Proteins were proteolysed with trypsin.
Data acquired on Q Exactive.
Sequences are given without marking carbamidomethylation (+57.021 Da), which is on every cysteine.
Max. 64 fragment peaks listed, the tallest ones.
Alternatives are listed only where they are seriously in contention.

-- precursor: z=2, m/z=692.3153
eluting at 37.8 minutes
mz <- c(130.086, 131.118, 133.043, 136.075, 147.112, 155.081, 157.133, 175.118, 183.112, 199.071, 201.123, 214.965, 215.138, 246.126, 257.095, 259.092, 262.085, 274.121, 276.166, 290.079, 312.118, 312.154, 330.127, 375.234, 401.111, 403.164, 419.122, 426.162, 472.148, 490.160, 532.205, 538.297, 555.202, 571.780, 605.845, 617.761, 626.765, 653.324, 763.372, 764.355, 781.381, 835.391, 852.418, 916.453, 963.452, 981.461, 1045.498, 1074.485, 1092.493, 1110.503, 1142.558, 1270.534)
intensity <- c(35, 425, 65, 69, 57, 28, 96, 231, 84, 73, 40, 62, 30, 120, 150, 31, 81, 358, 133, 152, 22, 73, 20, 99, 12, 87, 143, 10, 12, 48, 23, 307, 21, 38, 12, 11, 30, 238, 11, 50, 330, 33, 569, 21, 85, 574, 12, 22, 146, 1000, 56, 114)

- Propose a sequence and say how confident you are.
  LCEEAQDYVTR [firm]

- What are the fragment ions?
  133.043 imm(C(cam)) | 136.075 imm(Y) | 175.118 y1 | 183.112 internal-VT-H2O | 201.123 internal-VT | 246.126 a2 | 259.092 internal-EE | 262.085 internal-CE-CO | 274.121 b2 | 276.166 y2 | 290.079 internal-CE | 312.118 internal-EEA-H2O | 330.127 internal-EEA | 375.234 y3 | 401.111 internal-CEE-H2O | 403.164 b3 | 419.122 internal-CEE | 490.160 internal-CEEA | 532.205 b4 | 538.297 y4 | 626.765 y10-H2O 2+ | 653.324 y5 | 763.372 y6-H2O | 764.355 y6-NH3 | 781.381 y6 | 835.391 y7-NH3 | 852.418 y7 | 963.452 y8-H2O | 981.461 y8 | 1092.493 y9-H2O | 1110.503 y9 | 1270.534 y10

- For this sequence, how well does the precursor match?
  +1.7 ppm, based on a calculated m/z of 692.3141.

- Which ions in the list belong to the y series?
  y1, y2, y3, y4, y5, y6, y7, y8, y9 and y10.